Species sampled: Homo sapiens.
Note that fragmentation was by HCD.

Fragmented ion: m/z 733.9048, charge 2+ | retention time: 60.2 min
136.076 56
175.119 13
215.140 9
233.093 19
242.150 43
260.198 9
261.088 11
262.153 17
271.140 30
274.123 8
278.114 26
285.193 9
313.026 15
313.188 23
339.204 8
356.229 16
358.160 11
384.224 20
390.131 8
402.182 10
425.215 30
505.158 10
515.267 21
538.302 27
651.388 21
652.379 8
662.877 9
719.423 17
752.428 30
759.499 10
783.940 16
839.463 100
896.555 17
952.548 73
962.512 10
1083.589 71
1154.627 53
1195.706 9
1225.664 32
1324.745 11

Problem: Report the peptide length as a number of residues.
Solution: Number of residues: 14.

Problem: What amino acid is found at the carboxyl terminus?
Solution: R = arginine.

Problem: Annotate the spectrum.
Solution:
175.119,y1
262.153,y2
425.215,y3
538.302,y4
651.388,y5
752.428,y6
839.463,y7
952.548,y8
1083.589,y9
1154.627,y10
1225.664,y11
242.150,b3
313.188,b4
384.224,b5
515.267,b6
285.193,a4
356.229,a5
215.140,internal TI
274.123,internal AAM
136.076,immonium Y

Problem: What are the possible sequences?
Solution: GAIAAMLSTILYSR, secure, 99%

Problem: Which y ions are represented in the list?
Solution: y1, y2, y3, y4, y5, y6, y7, y8, y9, y10 and y11.

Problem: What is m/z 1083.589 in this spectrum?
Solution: Peak m/z 1083.589 -> y9: the last 9 residues (MLSTILYSR), charge 1+.